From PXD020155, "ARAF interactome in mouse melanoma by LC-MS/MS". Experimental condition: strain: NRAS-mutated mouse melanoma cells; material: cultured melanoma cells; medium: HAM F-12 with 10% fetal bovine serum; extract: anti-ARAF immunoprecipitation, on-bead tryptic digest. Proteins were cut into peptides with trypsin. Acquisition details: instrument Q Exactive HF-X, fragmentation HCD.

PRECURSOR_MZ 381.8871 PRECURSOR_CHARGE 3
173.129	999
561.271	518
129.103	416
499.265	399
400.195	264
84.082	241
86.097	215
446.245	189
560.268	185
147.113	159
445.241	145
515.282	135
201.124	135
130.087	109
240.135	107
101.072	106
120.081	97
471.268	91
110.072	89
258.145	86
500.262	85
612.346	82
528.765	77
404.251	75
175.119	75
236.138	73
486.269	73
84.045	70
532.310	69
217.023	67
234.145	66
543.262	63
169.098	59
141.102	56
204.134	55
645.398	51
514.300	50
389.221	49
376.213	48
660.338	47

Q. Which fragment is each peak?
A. 147.113 y1, 404.251 y3, 532.310 y4, 645.398 y5, 400.195 b3, 499.265 b4, 612.346 b5, 129.103 y1-18, 130.087 y1-17, 258.145 y2-18, 514.300 y4-18, 515.282 y4-17, 471.268 a4, 376.213 p-17(3+), 84.045 immonium E-18, 84.082 immonium K-17, 86.097 immonium L/I, 101.072 immonium Q

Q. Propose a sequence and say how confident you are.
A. NREVLQKEK
Chance of being right: 0.99

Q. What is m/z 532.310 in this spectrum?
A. Identity of m/z 532.310: y4 - the last 4 residues (QKEK), charge 1+.

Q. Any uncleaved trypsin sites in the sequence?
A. Yes, 2; the enzyme did not cut after R2 and K7.

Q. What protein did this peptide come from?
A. Tudor domain-containing protein 3 (Tdrd3, Q91W18), residues 263 to 271.